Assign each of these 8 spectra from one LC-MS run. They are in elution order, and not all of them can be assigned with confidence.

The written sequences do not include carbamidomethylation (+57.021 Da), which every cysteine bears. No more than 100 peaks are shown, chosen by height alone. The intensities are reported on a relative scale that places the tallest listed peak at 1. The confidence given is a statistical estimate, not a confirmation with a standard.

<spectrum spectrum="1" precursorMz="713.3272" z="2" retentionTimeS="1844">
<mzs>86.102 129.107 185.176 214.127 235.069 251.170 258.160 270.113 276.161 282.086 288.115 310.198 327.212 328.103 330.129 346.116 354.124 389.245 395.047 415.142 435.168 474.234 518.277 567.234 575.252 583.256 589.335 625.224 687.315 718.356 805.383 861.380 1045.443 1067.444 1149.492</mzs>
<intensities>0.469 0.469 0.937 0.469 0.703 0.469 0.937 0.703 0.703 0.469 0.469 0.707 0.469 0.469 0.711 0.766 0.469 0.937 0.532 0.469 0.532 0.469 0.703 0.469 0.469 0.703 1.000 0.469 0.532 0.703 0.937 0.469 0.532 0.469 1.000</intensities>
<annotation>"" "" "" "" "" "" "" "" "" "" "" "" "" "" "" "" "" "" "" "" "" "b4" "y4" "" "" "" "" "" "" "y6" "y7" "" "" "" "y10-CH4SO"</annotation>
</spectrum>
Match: IVNM[Oxidation]M[Oxidation]SEAEIEK
Confidence in the match: 0.90
Close rivals: none found

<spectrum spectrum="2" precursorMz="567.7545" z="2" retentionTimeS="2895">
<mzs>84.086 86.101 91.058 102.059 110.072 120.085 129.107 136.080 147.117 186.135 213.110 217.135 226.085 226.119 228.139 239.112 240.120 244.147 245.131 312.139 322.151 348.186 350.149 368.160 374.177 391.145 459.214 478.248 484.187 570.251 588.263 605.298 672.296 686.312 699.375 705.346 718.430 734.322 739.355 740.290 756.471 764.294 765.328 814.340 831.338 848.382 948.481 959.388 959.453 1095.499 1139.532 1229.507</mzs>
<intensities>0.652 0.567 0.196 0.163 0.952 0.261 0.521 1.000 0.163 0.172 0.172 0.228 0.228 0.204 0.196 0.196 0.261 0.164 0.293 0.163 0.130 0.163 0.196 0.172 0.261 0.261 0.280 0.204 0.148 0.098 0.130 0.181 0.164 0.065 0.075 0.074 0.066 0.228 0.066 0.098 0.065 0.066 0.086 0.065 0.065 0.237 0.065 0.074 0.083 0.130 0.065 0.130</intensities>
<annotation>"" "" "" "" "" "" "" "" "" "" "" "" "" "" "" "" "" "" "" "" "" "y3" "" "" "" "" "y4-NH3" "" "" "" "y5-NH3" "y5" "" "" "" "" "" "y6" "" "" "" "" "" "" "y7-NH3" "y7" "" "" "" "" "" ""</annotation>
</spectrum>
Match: [Acetyl]-MLNEEQNSK
Confidence in the match: 0.90
Close rivals: none found

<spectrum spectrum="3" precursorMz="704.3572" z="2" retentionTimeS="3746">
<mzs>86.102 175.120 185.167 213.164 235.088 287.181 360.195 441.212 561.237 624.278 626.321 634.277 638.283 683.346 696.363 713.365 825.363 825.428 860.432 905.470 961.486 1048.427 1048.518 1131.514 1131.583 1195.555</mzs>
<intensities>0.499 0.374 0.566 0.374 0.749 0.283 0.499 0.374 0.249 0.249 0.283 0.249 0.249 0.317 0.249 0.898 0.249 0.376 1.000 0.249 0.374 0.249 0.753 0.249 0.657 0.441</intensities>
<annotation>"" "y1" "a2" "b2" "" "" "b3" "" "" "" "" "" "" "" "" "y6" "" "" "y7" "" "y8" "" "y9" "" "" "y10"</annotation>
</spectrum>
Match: VIM[Oxidation]STFSSNIHR
Confidence in the match: 0.99
Close rivals: none found

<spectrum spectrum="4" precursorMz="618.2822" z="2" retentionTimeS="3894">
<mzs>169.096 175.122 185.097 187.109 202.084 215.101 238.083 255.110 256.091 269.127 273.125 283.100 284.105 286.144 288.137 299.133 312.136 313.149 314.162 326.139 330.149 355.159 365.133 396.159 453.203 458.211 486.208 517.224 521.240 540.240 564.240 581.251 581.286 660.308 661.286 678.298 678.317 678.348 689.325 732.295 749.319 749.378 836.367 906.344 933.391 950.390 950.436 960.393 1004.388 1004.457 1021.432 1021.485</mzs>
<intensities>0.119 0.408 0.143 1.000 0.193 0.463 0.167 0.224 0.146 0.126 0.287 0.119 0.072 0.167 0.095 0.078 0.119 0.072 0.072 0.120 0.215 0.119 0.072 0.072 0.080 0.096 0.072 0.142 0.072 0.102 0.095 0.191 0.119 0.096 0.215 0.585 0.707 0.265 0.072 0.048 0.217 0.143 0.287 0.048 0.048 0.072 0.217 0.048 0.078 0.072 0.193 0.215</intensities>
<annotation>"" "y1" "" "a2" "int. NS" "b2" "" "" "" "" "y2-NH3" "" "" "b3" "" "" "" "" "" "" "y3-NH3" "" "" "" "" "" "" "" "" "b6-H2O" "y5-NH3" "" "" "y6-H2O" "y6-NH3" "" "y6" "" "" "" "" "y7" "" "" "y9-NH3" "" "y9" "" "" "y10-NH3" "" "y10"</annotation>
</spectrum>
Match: DVANSAPSFGDR
Confidence in the match: 0.90
Close rivals: none found

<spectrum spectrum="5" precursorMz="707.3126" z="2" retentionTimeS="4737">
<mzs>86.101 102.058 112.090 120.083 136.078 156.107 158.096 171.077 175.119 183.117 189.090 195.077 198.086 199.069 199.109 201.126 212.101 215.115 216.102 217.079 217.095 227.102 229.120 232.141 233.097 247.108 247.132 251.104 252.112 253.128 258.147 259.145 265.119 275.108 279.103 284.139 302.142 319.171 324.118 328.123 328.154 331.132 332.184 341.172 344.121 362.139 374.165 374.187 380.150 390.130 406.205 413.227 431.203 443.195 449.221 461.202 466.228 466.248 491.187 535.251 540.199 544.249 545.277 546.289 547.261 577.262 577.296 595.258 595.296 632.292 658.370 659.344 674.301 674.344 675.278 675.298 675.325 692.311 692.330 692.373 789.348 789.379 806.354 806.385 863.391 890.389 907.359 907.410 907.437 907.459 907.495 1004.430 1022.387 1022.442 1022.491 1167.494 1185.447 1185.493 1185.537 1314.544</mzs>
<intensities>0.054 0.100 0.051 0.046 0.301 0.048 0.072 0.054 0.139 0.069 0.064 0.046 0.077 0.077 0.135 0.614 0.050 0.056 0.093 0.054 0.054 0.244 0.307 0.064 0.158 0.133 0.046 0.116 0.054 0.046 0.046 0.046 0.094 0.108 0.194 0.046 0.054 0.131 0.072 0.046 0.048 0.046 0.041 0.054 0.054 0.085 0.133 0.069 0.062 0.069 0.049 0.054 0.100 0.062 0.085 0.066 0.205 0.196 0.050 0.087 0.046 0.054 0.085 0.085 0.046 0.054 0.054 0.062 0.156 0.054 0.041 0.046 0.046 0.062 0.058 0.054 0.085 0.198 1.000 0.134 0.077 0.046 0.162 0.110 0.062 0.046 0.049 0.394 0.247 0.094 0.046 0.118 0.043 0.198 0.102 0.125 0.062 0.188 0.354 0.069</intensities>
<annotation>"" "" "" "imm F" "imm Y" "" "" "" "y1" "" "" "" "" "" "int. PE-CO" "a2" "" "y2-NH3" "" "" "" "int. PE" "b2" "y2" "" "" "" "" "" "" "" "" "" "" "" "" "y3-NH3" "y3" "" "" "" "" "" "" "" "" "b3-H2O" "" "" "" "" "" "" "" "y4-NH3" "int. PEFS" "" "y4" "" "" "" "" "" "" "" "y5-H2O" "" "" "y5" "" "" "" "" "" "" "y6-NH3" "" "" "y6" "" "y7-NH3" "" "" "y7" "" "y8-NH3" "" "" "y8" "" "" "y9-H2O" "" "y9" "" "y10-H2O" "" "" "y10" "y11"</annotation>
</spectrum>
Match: VEYDTNPEFSGR
Confidence in the match: 0.99
Close rivals: none found

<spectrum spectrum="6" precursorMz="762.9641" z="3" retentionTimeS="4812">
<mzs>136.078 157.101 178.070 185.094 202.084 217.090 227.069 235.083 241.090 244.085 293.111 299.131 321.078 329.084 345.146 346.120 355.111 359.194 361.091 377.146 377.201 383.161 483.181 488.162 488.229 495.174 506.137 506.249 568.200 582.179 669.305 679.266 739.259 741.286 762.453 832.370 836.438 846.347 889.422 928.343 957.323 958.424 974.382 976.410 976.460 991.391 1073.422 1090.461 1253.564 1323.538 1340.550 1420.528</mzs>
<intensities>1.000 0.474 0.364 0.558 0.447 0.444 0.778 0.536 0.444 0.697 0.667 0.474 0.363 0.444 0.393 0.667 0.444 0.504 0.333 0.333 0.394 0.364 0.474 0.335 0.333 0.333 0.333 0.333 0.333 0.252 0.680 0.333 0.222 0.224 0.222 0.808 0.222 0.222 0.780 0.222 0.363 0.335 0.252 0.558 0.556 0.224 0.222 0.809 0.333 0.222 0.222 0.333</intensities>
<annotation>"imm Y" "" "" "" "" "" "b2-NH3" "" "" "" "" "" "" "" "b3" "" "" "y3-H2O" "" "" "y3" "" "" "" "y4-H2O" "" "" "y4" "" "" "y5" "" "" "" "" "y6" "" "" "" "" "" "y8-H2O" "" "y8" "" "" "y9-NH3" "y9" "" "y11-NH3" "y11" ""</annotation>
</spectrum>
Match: DQTCCGQPSYNSGYYEETK
Confidence in the match: 0.90
Close rivals: none found

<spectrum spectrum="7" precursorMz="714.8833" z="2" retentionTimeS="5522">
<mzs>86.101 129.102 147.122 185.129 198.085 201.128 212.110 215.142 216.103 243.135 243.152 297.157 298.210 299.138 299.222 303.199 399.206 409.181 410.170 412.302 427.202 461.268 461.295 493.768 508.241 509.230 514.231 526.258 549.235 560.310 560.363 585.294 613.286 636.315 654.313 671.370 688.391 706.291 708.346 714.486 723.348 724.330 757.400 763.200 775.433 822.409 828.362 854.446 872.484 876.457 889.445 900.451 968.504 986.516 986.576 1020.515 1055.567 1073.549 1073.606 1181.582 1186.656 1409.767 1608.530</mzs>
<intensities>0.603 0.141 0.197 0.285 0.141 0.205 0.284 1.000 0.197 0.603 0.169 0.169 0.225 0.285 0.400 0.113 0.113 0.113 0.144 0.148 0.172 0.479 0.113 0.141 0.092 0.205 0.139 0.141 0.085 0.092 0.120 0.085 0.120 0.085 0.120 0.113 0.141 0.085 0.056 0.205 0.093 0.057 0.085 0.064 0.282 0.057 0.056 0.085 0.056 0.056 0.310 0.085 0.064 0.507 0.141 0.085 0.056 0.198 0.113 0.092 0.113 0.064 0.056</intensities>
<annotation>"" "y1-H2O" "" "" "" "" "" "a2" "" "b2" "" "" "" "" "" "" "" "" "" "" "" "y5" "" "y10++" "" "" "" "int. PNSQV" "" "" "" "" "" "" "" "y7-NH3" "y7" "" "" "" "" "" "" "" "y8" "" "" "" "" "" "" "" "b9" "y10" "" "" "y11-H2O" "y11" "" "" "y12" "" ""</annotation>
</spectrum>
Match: LEISPNSQVGASVK
Confidence in the match: 0.90
Close rivals: none found

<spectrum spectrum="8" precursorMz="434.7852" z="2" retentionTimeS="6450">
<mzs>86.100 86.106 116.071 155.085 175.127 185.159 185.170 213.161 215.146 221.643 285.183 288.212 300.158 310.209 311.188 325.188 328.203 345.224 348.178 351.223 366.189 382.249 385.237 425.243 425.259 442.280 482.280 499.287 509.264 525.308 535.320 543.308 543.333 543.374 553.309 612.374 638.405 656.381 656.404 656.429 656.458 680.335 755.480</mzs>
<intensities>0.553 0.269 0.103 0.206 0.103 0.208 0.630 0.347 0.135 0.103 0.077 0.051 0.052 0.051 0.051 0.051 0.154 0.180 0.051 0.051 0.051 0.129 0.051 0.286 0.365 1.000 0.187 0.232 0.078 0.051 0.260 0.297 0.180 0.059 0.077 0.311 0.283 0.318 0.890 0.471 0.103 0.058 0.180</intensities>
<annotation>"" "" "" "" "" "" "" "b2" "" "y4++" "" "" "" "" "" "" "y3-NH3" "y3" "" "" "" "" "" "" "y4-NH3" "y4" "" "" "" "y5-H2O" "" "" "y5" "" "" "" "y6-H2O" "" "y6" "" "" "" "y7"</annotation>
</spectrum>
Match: LVITPGLR
Confidence in the match: 0.35
Close rivals: LVITPGIR (prob. 0.30); LVLTPGLR (prob. 0.30)
I/L variants: identical fragment masses.

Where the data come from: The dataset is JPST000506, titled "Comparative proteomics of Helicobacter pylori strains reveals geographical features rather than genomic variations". Sample conditions: organism: Helicobacter pylori. The protein sample was treated with trypsin for digestion.